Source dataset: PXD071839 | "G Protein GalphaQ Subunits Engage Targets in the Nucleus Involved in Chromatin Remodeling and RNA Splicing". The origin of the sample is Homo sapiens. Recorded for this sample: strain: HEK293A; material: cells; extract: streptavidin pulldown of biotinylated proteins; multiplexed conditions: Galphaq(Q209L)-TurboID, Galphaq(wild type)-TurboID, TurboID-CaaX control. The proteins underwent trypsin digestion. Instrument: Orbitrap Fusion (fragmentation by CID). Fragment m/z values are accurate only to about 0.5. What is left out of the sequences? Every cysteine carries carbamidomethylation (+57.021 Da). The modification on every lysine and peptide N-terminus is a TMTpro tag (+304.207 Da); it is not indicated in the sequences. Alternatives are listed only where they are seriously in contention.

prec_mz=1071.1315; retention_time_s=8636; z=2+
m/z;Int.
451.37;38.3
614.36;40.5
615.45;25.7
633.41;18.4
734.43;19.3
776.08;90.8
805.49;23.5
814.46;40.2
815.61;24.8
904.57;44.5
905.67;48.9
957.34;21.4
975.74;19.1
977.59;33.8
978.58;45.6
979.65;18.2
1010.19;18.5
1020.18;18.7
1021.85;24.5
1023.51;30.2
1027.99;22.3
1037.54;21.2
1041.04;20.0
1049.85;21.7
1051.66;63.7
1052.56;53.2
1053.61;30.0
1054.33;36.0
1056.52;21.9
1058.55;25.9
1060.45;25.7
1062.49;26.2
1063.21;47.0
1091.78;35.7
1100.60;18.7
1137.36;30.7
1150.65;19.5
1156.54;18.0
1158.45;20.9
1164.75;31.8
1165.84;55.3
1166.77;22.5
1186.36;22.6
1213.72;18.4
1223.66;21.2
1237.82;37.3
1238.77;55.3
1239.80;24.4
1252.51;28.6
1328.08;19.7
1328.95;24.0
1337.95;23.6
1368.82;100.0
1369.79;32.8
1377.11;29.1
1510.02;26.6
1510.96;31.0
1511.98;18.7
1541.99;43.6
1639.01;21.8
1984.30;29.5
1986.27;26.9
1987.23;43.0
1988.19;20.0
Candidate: TVQTAVFLYSLYK
Match confidence: confident
Modified residues: only the fixed ones; Elemental formula: C90[13C]14H163N17[15N]4O26; Theoretical neutral mass: 2140.2429 Da; Bond coverage: 9 of 12; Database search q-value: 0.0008; Protein match: Chromodomain-helicase-DNA-binding protein 4 (CHD4, Q14839); Location: 758-770; Observed mass: 2140.248 Da
Fragment matches: y1 451.37, y2 614.36, y4 814.46, y5 977.59, y7 1237.82, b3 633.41, b4 734.43, b5 805.49, b6 904.57, b7 1051.66, b8 1164.75, prec-18^2 1062.49, y4 isotope 815.61, b7 isotope 1052.56